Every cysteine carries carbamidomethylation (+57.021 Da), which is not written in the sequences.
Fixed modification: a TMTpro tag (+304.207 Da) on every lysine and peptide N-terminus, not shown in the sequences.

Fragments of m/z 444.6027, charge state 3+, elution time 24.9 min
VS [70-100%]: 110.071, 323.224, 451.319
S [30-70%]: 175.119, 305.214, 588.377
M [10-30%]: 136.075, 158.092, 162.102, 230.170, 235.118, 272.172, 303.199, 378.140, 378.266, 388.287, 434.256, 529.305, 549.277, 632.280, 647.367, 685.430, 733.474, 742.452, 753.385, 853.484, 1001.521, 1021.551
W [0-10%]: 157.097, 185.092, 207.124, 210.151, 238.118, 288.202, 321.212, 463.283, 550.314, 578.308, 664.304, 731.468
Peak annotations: 110.071 (Imm-H), 305.214 (whole tag), 451.319 (y1), 588.377 (y2), 647.367 (b4), 685.430 (y3), 742.452 (y4)
Possible identities:
#1 PSTGPHK - moderate, 75%
#2 TGSPHPK - very weak, 15%
Another sequence also explains some of the peaks.

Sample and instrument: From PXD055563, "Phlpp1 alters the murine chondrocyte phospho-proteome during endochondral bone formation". Biological source: Mus musculus. Experimental condition: material: chondrocytes; extract: total protein (unenriched); fraction: 12. Proteins were cut into peptides with trypsin. Data acquired on Orbitrap Fusion Lumos.